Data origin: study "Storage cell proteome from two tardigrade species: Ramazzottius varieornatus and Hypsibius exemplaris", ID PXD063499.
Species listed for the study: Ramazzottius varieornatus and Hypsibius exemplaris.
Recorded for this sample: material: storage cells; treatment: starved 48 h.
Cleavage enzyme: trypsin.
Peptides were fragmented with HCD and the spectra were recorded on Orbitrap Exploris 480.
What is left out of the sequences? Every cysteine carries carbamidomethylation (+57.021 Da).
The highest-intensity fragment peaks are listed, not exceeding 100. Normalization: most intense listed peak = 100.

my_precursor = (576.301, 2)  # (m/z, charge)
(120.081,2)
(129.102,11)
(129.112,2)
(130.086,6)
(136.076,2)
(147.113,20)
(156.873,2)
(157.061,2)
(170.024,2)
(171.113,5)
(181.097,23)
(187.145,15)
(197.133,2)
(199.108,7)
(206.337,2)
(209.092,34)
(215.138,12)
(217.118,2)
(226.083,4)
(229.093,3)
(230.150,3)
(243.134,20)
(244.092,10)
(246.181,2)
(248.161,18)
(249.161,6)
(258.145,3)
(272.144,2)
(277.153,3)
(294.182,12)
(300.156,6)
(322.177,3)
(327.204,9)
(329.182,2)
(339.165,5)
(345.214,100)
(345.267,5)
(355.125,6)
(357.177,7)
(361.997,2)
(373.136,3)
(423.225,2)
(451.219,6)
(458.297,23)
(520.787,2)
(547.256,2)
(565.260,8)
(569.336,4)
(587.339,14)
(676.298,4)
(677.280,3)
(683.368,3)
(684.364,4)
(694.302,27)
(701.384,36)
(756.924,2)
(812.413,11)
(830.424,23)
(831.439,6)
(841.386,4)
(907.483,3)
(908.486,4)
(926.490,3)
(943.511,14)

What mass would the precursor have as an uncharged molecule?
That works out to 1150.587 Da: (m/z − 1.00728) × 2.

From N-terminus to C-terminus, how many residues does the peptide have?
It contains 10 residues.

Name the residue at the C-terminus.
The residue is lysine (K).

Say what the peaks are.
147.113 y1
248.161 y2
345.214 y3
458.297 y4
587.339 y5
701.384 y6
830.424 y7
943.511 y8
520.787 y9++
209.092 b2
322.177 b3
451.219 b4
565.260 b5
694.302 b6
129.102 y1-H2O
130.086 y1-NH3
230.150 y2-H2O
327.204 y3-H2O
569.336 y5-H2O
683.368 y6-H2O
684.364 y6-NH3
812.413 y7-H2O
926.490 y8-NH3
547.256 b5-H2O
676.298 b6-H2O
677.280 b6-NH3
181.097 a2
294.182 a3
423.225 a4
171.113 PT-CO internal
199.108 PT internal
215.138 LE-CO internal
226.083 EN-H2O internal
243.134 LE internal
244.092 EN internal
339.165 LEN-H2O internal
355.125 ENE-H2O internal
357.177 LEN internal
373.136 ENE internal

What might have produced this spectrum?
(pyro)-QPLENELPTK, almost certain, 99%